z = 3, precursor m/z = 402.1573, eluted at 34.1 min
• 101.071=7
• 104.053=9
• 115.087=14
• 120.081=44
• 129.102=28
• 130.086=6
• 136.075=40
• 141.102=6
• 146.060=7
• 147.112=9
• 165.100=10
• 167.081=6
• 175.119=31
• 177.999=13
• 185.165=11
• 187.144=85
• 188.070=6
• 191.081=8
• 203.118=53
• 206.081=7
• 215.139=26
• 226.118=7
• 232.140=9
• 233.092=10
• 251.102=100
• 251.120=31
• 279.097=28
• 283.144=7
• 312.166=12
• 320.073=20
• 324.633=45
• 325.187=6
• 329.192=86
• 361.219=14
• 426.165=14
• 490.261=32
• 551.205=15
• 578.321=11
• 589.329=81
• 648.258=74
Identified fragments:
- 251.102: a2
- 329.192: y3
- 648.258: y5
- 324.633: y5(2+)
- 120.081: immonium F
- 136.075: immonium Y
- 175.119: y1
- 279.097: b2
- 320.073: PC(cys) internal
- 551.205: y4
- 426.165: b3
- 312.166: y3-17
- 165.100: y3(2+)
- 232.140: y2
- 104.053: immonium M
Best match: DYFMPC(cys)PGR 0.90
Modifications: cysteinylation on C6; Intensity explained: 52%; Bonds covered: 7 of 8; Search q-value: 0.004; Protein: Hemopexin (HPX, P02790); Neutral mass: 1203.450 Da

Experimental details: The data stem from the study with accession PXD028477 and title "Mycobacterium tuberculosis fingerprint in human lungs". Species listed for the study: Homo sapiens and Mycobacterium tuberculosis H37Rv. Experimental condition: material: exhaled breath condensate; extract: total protein, trypsin digest. The peptides come from proteins digested with trypsin. Measured on Q Exactive HF-X.